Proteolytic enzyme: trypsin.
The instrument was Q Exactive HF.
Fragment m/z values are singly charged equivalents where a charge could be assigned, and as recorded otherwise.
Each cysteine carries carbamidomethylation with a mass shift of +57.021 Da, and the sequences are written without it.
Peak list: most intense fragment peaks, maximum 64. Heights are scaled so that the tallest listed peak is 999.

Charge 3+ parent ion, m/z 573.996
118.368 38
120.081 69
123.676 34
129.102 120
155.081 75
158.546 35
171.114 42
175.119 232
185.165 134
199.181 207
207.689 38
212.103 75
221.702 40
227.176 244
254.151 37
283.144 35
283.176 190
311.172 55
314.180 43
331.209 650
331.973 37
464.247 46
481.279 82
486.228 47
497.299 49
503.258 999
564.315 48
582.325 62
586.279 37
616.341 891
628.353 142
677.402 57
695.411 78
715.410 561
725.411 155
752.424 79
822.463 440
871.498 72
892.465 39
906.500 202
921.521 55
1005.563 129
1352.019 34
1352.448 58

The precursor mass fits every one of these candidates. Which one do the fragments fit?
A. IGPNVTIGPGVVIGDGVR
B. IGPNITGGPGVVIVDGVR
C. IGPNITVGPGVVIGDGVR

Choose A, IGPNVTIGPGVVIGDGVR. The b and y ions that match come to 13 for A, 3 for B and 11 for C.

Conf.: confident
Fragment annotation:
* 155.081 = internal GP
* 171.114 = b(2)
* 175.119 = y(1)
* 212.103 = internal PN
* 254.151 = internal PGV
* 311.172 = internal PNV
* 314.180 = y(3)-NH3
* 331.209 = y(3)
* 464.247 = b(5)-NH3
* 481.279 = b(5)
* 486.228 = y(5)-NH3
* 503.258 = y(5)
* 564.315 = b(6)-H2O
* 582.325 = b(6)
* 616.341 = y(6)
* 677.402 = b(7)-H2O
* 695.411 = b(7)
* 715.410 = y(7)
* 752.424 = b(8)
* 871.498 = y(9)
* 906.500 = b(10)
* 1005.563 = b(11)